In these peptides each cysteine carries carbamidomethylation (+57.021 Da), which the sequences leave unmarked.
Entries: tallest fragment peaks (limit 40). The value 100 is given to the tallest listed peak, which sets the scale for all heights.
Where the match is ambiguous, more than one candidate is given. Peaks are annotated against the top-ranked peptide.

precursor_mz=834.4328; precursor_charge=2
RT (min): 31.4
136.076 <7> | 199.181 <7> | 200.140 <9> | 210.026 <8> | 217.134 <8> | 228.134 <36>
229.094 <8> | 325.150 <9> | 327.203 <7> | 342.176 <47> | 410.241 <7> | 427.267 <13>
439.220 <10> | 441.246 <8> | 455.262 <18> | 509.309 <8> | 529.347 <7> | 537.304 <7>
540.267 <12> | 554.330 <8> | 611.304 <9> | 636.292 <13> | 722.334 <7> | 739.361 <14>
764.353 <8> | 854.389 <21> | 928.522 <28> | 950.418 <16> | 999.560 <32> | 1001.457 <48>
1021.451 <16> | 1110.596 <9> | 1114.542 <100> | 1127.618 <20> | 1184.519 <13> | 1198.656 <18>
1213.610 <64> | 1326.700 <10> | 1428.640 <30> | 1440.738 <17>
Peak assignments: 439.220 -> y3, 540.267 -> y4, 611.304 -> y5, 739.361 -> y6, 854.389 -> y7, 1001.457 -> y8, 1114.542 -> y9, 1213.610 -> y10, 1326.700 -> y11, 1440.738 -> y12, 228.134 -> b2, 342.176 -> b3, 455.262 -> b4, 554.330 -> b5, 722.334 -> y6-NH3, 325.150 -> b3-NH3, 537.304 -> b5-NH3, 1110.596 -> b10-H2O, 200.140 -> a2, 427.267 -> a4, 229.094 -> internal NN, 327.203 -> internal NLV, 441.246 -> internal NNLV, 136.076 -> imm. Y
First choice: LNNLVLFDQATYEK
Reliability: 99%
Other possibilities: none found
Mods: none
Formula: C76H118N18O24
Precursor error: -3.3 ppm
Matched intensity: 68%
Bond coverage: 10 of 13
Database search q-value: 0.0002
Species: Acanthamoeba castellanii
Neutral mass: 1666.851 Da
Order not fixed by the main ion series: L1-N2, Y12-K14
Another precursor seems to contribute: GCCPVVVNSVPFYADAQGCFPR, 3+, precursor 834.05. Ions: 636.292 -> y5, 764.353 -> y6, 950.418 -> y8, 1021.451 -> y9, 1184.519 -> y10, 1428.640 -> y12

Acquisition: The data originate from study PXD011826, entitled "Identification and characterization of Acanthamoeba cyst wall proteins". In terms of species, the sample is from Acanthamoeba castellanii str. Neff. The digestion used trypsin.